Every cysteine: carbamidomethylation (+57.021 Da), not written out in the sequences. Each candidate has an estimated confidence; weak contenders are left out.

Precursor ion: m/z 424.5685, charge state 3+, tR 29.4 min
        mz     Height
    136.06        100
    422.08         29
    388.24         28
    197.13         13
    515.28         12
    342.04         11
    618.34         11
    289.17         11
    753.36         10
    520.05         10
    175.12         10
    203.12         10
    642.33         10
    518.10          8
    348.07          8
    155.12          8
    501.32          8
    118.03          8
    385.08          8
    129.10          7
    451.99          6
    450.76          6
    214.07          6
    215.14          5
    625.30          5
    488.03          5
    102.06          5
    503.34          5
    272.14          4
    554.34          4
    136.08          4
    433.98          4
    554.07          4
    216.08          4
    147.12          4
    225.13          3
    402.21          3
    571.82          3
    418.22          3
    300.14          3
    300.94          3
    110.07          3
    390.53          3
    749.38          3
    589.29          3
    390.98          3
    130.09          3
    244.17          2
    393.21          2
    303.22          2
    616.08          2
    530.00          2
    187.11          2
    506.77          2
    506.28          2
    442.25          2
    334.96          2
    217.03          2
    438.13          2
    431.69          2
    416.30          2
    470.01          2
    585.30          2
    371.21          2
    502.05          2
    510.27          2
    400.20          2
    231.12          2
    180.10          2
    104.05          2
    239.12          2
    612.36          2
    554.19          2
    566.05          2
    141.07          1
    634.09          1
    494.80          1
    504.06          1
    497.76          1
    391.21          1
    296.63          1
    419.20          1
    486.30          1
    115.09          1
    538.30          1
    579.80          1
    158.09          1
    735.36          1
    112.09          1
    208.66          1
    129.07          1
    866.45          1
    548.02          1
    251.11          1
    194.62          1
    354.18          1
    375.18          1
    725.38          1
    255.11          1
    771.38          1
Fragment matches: 175.12 -> y1, 289.17 -> y2, 388.24 -> y3, 194.62 -> y3(2+), 501.32 -> y4, 450.76 -> y7(2+), 515.28 -> y8(2+), 571.82 -> y9(2+), 771.38 -> b6, 158.09 -> y1-NH3, 272.14 -> y2-NH3, 371.21 -> y3-NH3, 612.36 -> y5-NH3, 442.25 -> y7-NH3(2+), 506.28 -> y8-H2O(2+), 506.77 -> y8-NH3(2+), 225.13 -> b2-H2O, 510.27 -> b4-H2O, 625.30 -> b5-H2O, 753.36 -> b6-H2O, 866.45 -> b7-H2O, 102.06 -> a1, 215.14 -> a2, 400.20 -> internal RDQ, 112.09 -> imm(R-NH3)
Leading candidate: ELERDQIVNR (0.99)
Modifications: none; Formula: C52H90N18O19; Monoisotopic mass: 1270.6630 Da; Matched intensity: 26%; Protein match: Transcriptional regulator (CKN69_07880, A0A2R7ZZI6); Taxon: Carnobacterium divergens; Precursor neutral mass: 1270.684 Da; Order not fixed by the main ion series: R4-Q6

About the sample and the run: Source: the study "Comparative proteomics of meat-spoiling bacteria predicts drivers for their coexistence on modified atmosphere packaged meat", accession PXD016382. Recorded for this sample: material: bacterial cells; medium: meat simulation medium; time: exponential growth phase. Digestion enzyme: trypsin. Measured on Q Exactive HF-X (HCD).